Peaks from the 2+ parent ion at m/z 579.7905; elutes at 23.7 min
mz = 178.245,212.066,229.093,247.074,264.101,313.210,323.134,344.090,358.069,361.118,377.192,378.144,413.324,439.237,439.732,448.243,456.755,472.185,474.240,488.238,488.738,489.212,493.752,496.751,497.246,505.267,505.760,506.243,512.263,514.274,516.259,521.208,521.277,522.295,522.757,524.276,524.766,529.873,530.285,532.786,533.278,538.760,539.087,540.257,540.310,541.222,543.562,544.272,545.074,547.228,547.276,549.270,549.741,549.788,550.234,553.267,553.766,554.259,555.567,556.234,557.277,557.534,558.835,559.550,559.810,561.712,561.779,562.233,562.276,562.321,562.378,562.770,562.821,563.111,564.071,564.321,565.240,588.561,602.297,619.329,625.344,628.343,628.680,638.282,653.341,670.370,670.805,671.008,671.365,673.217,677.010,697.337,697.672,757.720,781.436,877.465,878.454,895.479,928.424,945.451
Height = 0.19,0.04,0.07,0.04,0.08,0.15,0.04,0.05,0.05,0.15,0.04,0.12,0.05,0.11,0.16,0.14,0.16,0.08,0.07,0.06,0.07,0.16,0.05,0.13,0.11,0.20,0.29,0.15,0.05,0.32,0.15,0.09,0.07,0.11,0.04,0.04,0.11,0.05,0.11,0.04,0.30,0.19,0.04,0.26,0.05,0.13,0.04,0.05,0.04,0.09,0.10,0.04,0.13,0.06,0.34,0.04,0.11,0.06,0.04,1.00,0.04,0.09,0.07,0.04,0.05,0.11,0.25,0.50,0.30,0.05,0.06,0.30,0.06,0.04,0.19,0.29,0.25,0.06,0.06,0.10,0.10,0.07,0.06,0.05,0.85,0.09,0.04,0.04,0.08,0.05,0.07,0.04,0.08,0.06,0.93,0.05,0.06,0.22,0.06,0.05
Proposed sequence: GRYYLKNNM
Estimated confidence: 0.99
Share of listed intensity explained: 32%
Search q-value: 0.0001
Measured neutral mass: 1157.566 Da
Fragment matches: 247.074 y2-NH3, 264.101 y2, 361.118 y3-NH3, 377.192 b3, 378.144 y3, 439.237 b7-H2O 2+, 439.732 b7-NH3 2+, 448.243 b7 2+, 489.212 y4-NH3, 496.751 b8-NH3 2+, 505.267 b8 2+, 506.243 y4, 512.263 a4, 540.257 b4, 602.297 y5-NH3, 619.329 y5, 625.344 a5, 653.341 b5, 781.436 b6, 877.465 b7-H2O, 878.454 b7-NH3, 895.479 b7, 928.424 y7-NH3, 945.451 y7

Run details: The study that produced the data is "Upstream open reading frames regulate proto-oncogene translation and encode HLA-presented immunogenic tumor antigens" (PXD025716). Sample source (organism): Homo sapiens. Recorded for this sample: material: CD34-enriched hematopoietic progenitor cells from mobilized blood; clinical group: benign (no hematological malignancy); extract: HLA class I peptides (W6/32 immunoaffinity); method: nano-LC-MS/MS, Orbitrap Fusion Lumos, CID, positive. The spectra come from peptides that were not subjected to protease digestion. Fragmentation technique: CID.